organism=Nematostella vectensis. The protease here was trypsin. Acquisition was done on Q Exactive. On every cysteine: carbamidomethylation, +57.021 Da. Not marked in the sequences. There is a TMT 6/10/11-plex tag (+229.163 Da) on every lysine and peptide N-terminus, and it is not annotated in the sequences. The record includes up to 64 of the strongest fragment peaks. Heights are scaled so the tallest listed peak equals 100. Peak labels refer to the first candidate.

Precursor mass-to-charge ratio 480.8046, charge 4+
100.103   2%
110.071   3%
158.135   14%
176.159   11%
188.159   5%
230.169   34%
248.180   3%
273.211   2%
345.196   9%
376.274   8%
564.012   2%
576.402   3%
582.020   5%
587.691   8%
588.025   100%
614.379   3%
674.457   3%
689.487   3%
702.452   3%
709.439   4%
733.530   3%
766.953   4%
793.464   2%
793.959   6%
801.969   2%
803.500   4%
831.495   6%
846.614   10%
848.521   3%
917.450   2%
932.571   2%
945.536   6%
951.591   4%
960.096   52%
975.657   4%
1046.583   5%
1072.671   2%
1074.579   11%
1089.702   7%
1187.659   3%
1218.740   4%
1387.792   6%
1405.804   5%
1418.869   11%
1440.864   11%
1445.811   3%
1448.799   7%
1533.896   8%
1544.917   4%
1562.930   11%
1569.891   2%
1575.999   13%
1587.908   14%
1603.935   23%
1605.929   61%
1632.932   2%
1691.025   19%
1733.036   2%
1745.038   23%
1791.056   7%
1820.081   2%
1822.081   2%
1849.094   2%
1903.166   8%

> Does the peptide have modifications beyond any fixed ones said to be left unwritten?
No, nothing to report.

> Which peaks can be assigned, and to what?
230.169 is cleaved tag | 1575.999 is y7 | 1074.579 is b5 | 846.614 is y3 | 345.196 is b1 | 376.274 is y1 | 1089.702 is y5 | 831.495 is b3 | 945.536 is b4 | 1046.583 is a5 | 1218.740 is y6 | 803.500 is a3 | 975.657 is y4 | 1544.917 is b7 | 702.452 is b2 | 674.457 is a2 | 733.530 is y2 | 1187.659 is b6 | 1072.671 is y5-NH3

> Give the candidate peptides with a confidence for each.
DKENELKK
Reliability: 0.99

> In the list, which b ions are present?
b1, b2, b3, b4, b5, b6 and b7.

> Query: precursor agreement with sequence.
theoretical_mz=480.8039; error=+1.6 ppm.